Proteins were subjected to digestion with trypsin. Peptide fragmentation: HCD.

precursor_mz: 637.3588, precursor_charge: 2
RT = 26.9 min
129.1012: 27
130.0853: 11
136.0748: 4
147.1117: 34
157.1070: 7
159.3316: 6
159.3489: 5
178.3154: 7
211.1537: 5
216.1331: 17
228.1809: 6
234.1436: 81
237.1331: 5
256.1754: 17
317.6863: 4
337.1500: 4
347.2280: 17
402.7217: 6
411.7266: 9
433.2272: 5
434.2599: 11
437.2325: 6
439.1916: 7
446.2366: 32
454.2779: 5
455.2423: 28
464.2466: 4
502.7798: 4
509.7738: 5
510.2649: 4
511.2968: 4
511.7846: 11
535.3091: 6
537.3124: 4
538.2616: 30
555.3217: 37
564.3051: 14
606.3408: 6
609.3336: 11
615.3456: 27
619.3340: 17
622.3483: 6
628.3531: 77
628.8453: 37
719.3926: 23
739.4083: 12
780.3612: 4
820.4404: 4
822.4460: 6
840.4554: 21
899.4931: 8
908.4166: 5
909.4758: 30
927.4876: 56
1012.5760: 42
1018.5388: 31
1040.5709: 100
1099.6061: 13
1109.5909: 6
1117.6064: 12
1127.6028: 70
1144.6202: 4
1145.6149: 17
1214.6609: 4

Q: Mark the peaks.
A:
m/z 147.11: y1+ +K
m/z 234.14: y2+ +S
m/z 347.23: y3+ +L
m/z 434.26: y4+ +S
m/z 535.31: y5+ +T
m/z 719.39: y7+ +PS
m/z 820.44: y8+ +T
m/z 1018.54: y10+ +PT
m/z 509.77: y10++
m/z 1117.61: y11+ +V
m/z 256.18: b2+ +RV
m/z 454.28: b4+ +PT
m/z 555.32: b5+ +T
m/z 739.41: b7+ +PS
m/z 840.46: b8+ +T
m/z 927.49: b9+ +S
m/z 464.25: b9++
m/z 1040.57: b10+ +L
m/z 1127.60: b11+ +S
m/z 564.31: b11++
m/z 129.10: y1-H2O+
m/z 130.09: y1-NH3+
m/z 216.13: y2-H2O+
m/z 1099.61: y11-H2O+
m/z 537.31: b5-H2O+
m/z 317.69: b6-H2O++
m/z 822.45: b8-H2O+
m/z 411.73: b8-H2O++
m/z 909.48: b9-H2O+
m/z 455.24: b9-H2O++
m/z 511.78: b10-H2O++
m/z 1109.59: b11-H2O+
m/z 228.18: a2+
m/z 899.49: a9+
m/z 1012.58: a10+
m/z 628.35: precursor-H2O++
m/z 628.85: precursor-NH3++

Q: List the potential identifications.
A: RVPTTPSTSLSK 99%

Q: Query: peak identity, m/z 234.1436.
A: Peak at m/z 234.1436, assigned y2+: the last 2 residues (SK), charge 1+.

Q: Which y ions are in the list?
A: y1, y2, y3, y4, y5, y7, y8, y10 and y11.

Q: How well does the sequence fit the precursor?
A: Calc. m/z 637.3592, error -0.6 ppm.

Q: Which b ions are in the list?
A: b2, b4, b5, b7, b8, b9, b10 and b11.